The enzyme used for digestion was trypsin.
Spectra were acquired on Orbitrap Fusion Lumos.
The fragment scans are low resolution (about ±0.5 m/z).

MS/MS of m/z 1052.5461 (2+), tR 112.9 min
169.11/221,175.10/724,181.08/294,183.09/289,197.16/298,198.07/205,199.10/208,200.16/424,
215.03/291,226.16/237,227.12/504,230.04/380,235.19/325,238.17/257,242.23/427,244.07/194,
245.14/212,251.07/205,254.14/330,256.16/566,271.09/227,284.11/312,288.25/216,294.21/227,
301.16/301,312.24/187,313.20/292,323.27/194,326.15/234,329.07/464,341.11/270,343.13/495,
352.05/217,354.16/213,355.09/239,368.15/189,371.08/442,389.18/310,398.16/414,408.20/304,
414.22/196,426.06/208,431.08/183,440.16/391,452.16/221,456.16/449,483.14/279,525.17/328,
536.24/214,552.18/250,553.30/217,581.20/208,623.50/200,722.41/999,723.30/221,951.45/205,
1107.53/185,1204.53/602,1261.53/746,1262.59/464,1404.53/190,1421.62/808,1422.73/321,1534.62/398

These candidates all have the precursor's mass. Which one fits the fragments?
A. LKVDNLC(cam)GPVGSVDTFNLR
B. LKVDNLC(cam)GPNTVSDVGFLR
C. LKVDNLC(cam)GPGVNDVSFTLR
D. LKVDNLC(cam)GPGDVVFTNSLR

Option C, LKVDNLC(cam)GPGVNDVSFTLR.

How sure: 0.99
Ion assignments: 175.10 [y1], 242.23 [b2], 271.09 [y2-NH3], 288.25 [y2], 313.20 [a3], 323.27 [b3-H2O], 341.11 [b3], 389.18 [y3], 456.16 [b4], 536.24 [y4], 552.18 [b5-H2O], 722.41 [y6], 723.30 [y6 iso1], 951.45 [y8], 1107.53 [y10], 1204.53 [y11], 1261.53 [y12], 1262.59 [y12 iso1], 1404.53 [y13-NH3], 1421.62 [y13], 1422.73 [y13 iso1], 1534.62 [y14]